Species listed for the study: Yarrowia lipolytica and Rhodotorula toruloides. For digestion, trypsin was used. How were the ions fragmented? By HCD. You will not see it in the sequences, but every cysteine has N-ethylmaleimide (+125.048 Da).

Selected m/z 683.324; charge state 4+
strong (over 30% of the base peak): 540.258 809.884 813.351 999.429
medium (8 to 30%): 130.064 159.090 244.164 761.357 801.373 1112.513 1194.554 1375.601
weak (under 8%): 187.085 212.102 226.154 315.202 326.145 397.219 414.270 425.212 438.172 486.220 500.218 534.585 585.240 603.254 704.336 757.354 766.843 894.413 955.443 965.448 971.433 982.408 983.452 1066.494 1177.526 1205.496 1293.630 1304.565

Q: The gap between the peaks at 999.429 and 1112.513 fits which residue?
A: The residue mass of leucine or isoleucine (L/I) is 113.084, which matches the gap of 113.084.

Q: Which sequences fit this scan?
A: NADHFVEWIPNNVQTAHCDVAPK (very strong, 99%)

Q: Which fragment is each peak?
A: 809.884 (y14++), 999.429 (b8+), 540.258 (y14+++), 813.351 (b7+), 244.164 (y2+), 159.090 (imm W), 1112.513 (b9+), 761.357 (y13++), 801.373 (y14-NH3++), 1194.554 (y10+), 500.218 (b8++), 1066.494 (y9+), 326.145 (PNN internal), 971.433 (a8+), 704.336 (y12++), 414.270 (y4+), 585.240 (b5+), 212.102 (PN internal), 894.413 (y7+), 425.212 (PNNV internal), 965.448 (y8+), 315.202 (y3+), 438.172 (b4+), 757.354 (y6+), 226.154 (y2-H2O+), 1177.526 (y10-NH3+), 982.408 (b8-NH3+), 1293.630 (y11+)

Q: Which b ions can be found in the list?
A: b4, b5, b7, b8 and b9.